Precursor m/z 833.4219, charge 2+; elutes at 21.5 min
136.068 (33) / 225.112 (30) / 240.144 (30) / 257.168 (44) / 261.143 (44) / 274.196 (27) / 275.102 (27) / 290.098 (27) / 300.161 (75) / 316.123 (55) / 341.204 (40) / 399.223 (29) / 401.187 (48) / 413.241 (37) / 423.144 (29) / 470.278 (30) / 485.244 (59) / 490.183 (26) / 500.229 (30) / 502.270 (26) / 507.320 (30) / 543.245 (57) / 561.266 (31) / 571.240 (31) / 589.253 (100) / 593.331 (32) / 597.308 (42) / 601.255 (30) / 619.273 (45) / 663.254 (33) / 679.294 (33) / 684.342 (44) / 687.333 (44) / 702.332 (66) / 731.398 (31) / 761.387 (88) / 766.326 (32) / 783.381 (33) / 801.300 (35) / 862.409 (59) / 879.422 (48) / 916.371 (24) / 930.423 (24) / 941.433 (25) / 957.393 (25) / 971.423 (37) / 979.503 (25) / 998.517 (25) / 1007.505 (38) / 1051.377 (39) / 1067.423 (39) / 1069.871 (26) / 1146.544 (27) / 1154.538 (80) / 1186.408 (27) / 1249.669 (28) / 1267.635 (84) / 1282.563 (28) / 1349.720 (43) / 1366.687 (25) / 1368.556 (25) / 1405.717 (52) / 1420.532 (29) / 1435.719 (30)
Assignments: 261.143 (y2 +LE), 761.387 (y6), 862.409 (y7 +T), 1154.538 (y9 +EY), 1267.635 (y10 +L), 1366.687 (y11 +V), 300.161 (b3 +VAE), 399.223 (b4 +V), 1405.717 (b12), 500.229 (y4-H2O), 1007.505 (y8-H2O), 1349.720 (y11-NH3), 413.241 (internal-AEVL)
Interpretation: VAEVLEYTKDEQLE (90%)
Calculated mass: 1664.8145 Da
Intensity explained: 27%
Bonds covered: 6 of 13
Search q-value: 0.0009
Order taken from the database: V1-E3, E6-Y7, K9-Q12, L13-E14

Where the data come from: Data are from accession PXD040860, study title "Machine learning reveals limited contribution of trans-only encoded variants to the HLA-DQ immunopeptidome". Organism(s): Homo sapiens. Sample conditions: run type: fraction series; strain: IHW09063; material: HLA-homozygous B lymphoblastoid cells; medium: RPMI with 15% fetal bovine serum and sodium pyruvate; extract: HLA-DQ-bound peptides (SPVL3 antibody affinity eluate); fraction: RP-HPLC fraction 20. A protease was not used on the sample before the peptides were measured. Recorded on TripleTOF 5600.